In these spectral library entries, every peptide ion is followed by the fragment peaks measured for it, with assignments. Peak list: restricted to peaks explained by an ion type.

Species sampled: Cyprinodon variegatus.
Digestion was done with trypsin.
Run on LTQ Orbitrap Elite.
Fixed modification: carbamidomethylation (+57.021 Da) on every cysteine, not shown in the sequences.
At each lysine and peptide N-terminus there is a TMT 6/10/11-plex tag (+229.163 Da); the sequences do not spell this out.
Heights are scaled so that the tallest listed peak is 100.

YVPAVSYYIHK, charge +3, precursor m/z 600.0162
110.0714 24 immonium H
136.0758 82 immonium Y
141.1025 3 int. PA-28
169.0974 5 int. PA
230.1703 43 cleaved tag
365.2394 9 a1
376.2759 54 y1
393.2337 36 b1
464.3086 10 a2
492.3019 65 b2
513.3342 100 y2
589.3561 6 b3
626.4225 11 y3
632.3962 5 a4
660.3917 56 b4
731.4600 6 a5
759.4606 17 b5
789.4802 8 y4
828.4832 11 b6-18
846.4917 30 b6
952.5385 3 y5
P(correct): 0.99

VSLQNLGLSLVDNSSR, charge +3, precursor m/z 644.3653
101.0708 17 immonium Q
173.1286 11 int. SL-28
175.1190 16 y1
201.1236 19 int. SL
230.1701 67 cleaved tag
258.1453 10 int. GLS
301.2444 9 a1
329.2390 14 b1
416.2708 48 b2
446.1995 12 y4-17
463.2264 59 y4
501.3596 14 a3
529.3550 70 b3
578.2524 25 y5
629.4163 15 a4
657.4136 86 b4
677.3217 33 y6
743.4589 16 a5
754.4293 10 b5-17
771.4557 100 b5
790.4022 17 y7
856.5413 8 a6
877.4369 64 y8
884.5364 11 b6
924.5349 11 b7-17
941.5596 30 b7
1047.5421 32 y10
P(correct): 0.99

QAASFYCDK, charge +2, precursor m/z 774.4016
120.0811 4 immonium F
136.0760 6 immonium Y
230.1702 100 cleaved tag
330.2337 17 a1
358.2288 35 b1
376.2749 36 y1
401.2721 7 a2
429.2663 26 b2
472.3098 6 a3
491.3018 5 y2
500.3008 30 b3
559.3391 10 a4
587.3364 18 b4
651.3333 8 y3
716.3938 4 b5-18
734.4031 13 b5
814.3962 15 y4
961.4625 7 y5
1048.4944 8 y6
P(correct): 0.99

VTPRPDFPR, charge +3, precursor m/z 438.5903
112.0871 11 immonium R-17
120.0808 14 immonium F
158.0924 6 y1-17
175.1190 35 y1
230.1701 52 cleaved tag
255.1451 31 y2-17
272.1719 11 y2
301.2439 14 a1
329.2384 37 b1
360.1552 6 int. PDF
402.2902 6 a2
419.2402 61 y3
430.2864 50 b2
466.2404 5 int. PRPD
517.2400 4 y4-17
534.2671 12 y4
614.2939 6 y5-17
631.3194 59 y5
666.4135 9 b4-17
683.4402 13 b4
770.3896 5 y6-17
867.4459 15 y7-17
884.4721 11 y7
895.5192 100 b6
968.4877 7 y8-17
985.5200 7 y8
1313.7500 20 p
P(correct): 0.99

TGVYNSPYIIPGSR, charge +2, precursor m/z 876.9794
136.0758 17 immonium Y
175.1189 35 y1
230.1701 100 cleaved tag
245.1255 7 y2-17
302.1466 10 y3-17
303.2228 21 a1
331.2184 23 b1
348.1557 11 int. SPY
365.1449 8 int. YNS
374.2074 35 int. PYI
388.2391 47 b2
399.1988 58 y4-17
416.2251 90 y4
459.3130 38 a3
461.2403 10 int. SPYI
462.1992 11 int. YNSP
487.3091 47 b3
529.3080 24 y5
622.3741 11 a4
650.3710 42 b4
736.4169 13 a5
764.4142 52 b5
823.4495 19 a6
833.4310 16 b6-18
851.4451 51 b6
902.5114 21 y8
989.5404 23 y9
1083.5598 29 a8
1103.5842 12 y10
1111.5598 37 b8
1266.6462 22 y11
1422.7336 11 y13
1752.9470 32 p
P(correct): 0.99